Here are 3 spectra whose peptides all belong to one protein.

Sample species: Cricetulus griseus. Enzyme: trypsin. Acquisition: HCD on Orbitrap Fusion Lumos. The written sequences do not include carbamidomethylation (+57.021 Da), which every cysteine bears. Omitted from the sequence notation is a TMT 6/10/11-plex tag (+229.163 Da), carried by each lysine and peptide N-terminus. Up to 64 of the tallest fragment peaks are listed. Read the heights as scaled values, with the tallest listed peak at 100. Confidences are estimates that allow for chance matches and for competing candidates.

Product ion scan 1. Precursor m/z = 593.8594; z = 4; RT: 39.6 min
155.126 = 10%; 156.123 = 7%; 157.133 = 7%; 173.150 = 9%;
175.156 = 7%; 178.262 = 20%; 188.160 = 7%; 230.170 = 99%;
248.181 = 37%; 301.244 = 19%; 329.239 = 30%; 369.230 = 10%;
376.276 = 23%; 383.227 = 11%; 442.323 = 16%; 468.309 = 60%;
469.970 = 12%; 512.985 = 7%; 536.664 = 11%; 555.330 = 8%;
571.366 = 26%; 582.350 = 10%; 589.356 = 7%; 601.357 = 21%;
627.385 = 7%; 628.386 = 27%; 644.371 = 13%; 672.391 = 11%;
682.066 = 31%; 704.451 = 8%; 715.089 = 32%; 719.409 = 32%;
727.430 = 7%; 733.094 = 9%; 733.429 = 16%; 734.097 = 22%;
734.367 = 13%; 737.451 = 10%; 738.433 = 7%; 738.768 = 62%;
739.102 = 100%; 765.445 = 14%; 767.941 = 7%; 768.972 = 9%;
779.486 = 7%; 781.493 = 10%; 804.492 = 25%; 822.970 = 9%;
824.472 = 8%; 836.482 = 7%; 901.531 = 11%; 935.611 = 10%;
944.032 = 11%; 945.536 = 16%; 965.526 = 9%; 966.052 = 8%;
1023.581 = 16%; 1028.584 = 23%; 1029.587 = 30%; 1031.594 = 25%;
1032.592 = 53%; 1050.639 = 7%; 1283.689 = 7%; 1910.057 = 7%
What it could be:
* VLEGHAEKDAMKK, probability 0.99
Annotated peaks: 230.170 intact tag, 301.244 a1, 329.239 b1, 376.276 y1, 383.227 b5++, 442.323 b2, 468.309 y4++, 469.970 y6+++, 512.985 y7+++, 536.664 y8+++, 571.366 b3, 582.350 y9+++, 589.356 precursor-H2O++++, 601.357 y10+++, 628.386 b4, 644.371 y11+++, 682.066 y12+++, 704.451 y6++, 719.409 b9++, 737.451 a5, 765.445 b5, 768.972 y7++, 804.492 y8++, 836.482 b6, 901.531 y10++, 935.611 y4, 965.526 b7, 966.052 y11++, 1050.639 y5

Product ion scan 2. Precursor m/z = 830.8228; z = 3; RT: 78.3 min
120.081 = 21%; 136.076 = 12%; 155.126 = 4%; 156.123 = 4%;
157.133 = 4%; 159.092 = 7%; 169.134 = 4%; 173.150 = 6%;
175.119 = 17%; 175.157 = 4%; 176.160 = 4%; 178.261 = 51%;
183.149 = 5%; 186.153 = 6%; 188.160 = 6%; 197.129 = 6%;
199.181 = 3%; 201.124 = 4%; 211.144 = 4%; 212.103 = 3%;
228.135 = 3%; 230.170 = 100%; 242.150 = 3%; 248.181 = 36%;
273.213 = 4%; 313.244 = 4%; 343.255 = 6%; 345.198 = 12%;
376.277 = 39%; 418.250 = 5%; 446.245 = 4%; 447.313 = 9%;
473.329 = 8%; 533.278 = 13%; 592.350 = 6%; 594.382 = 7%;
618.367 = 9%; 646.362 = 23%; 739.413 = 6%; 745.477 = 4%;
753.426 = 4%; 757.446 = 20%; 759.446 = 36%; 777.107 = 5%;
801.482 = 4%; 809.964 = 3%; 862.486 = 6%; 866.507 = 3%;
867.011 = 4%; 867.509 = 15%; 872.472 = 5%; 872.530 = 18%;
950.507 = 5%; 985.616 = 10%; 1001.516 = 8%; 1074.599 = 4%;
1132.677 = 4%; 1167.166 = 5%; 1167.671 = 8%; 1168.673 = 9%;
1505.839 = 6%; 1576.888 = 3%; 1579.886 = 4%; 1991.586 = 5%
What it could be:
* DTSLLILFKEDYFAK, probability 0.99
Annotated peaks: 120.081 imm. F, 136.076 imm. Y, 201.124 internal SL, 230.170 intact tag, 345.198 b1, 376.277 y1, 418.250 a2, 446.245 b2, 447.313 y2, 533.278 b3, 594.382 y3, 618.367 a4, 646.362 b4, 745.477 b9++, 753.426 y8++, 757.446 y4, 759.446 b5, 801.482 b10-NH3++, 809.964 y9++, 866.507 y10++, 867.011 y10++ iso1, 867.509 b11++, 872.472 y5, 872.530 b6, 985.616 b7, 1001.516 y6, 1132.677 b8, 1505.839 y8

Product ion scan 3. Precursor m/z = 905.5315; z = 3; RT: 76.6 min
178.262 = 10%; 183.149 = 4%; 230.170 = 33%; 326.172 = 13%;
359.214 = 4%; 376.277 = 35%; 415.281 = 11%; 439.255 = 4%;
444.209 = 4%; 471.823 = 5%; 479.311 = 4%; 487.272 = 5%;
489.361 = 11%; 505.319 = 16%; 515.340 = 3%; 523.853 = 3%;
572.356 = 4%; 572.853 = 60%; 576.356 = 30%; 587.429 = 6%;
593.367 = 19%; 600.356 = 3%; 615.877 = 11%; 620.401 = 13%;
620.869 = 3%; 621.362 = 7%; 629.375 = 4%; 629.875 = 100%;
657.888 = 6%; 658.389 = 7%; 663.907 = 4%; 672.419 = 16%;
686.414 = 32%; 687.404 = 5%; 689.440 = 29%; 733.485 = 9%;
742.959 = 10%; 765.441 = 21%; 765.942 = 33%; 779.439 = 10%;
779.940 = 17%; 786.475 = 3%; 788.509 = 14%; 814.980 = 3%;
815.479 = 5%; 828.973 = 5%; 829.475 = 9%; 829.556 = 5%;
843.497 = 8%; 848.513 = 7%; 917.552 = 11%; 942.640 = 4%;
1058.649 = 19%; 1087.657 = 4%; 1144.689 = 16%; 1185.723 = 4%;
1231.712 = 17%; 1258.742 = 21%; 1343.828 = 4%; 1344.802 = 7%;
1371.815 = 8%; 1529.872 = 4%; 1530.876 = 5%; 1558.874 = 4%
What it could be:
* EQIKLDEGWVPLDIMIK, probability 0.99
Annotated peaks: 230.170 intact tag, 326.172 internal PLD, 359.214 b1, 376.277 y1, 439.255 internal PLDI, 479.311 b4++, 487.272 b2, 489.361 y2, 572.356 a3, 593.367 b6++, 600.356 b3, 620.401 y3, 657.888 b7++, 658.389 b7++ iso1, 733.485 y4, 765.441 y11++, 765.942 y11++ iso1, 779.439 b9++, 779.940 b9++ iso1, 828.973 b10++, 829.475 b10++ iso1, 848.513 y5, 1058.649 y7, 1185.723 b6, 1529.872 y11, 1530.876 y11 iso1
Probable co-eluting peptide: KLELSDNIISGGLEVLAEK, 3+, precursor 905.88. Ions: 505.319 y2, 576.356 y3, 689.440 y4, 788.509 y5, 829.556 b3, 917.552 y6, 942.640 b4, 1087.657 y8, 1231.712 y10, 1258.742 b7, 1344.802 y11

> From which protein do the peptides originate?
Lupus La protein homolog (Ssb, G3GU92).

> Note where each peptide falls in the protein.
EQIKLDEGWVPLDIMIK (38-54), DTSLLILFKEDYFAK (177-191), VLEGHAEKDAMKK (304-316).

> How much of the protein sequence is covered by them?
11% (45 of 407 residues).